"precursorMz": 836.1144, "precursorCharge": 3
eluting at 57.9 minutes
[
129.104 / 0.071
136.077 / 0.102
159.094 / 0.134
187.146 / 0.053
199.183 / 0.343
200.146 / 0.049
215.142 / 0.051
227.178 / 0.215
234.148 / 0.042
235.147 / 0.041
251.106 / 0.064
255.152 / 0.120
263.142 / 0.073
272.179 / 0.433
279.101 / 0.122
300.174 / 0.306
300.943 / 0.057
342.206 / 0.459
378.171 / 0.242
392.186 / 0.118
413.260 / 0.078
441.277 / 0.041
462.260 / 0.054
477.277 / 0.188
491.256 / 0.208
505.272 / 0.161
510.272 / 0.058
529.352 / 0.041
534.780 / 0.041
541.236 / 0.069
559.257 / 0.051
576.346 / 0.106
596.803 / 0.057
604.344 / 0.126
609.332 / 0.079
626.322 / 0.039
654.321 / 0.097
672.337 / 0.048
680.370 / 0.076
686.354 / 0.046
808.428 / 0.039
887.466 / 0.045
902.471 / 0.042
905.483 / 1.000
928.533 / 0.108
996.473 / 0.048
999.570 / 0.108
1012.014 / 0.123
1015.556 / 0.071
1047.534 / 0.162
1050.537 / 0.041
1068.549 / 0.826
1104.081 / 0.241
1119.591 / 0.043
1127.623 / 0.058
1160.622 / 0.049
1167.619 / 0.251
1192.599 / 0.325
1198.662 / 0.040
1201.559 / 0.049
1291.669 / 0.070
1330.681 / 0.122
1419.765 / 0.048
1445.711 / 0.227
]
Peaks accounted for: 272.179 = a2; 1192.599 = y10; 300.174 = b2; 1104.081 = y20 2+; 1047.534 = y19 2+; 159.094 = imm. W; 1012.014 = y18 2+; 413.260 = b3; 1291.669 = y11; 510.272 = y4; 596.803 = y10 2+; 1160.622 = y21 2+; 996.473 = y8; 1419.765 = y12; 808.428 = y14-NH3 2+
Peptide call: WLLASTN[Deamidated]SNVKVPVEEIDSTFR, 0.45; or WLLASTNSN[Deamidated]VKVPVEEIDSTFR, 0.40; or other, 0.15
The fragments leave the site open.
Precursor neutral mass: 2505.321 Da

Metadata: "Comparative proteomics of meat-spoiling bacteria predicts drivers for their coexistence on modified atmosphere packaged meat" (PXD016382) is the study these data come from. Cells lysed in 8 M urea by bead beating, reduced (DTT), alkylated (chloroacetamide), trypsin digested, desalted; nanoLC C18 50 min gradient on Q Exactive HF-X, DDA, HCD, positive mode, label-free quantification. Sample details: material: bacterial cells; medium: meat simulation medium; time: exponential growth phase. Proteolysis: trypsin. Which instrument and fragmentation? Q Exactive HF-X and HCD.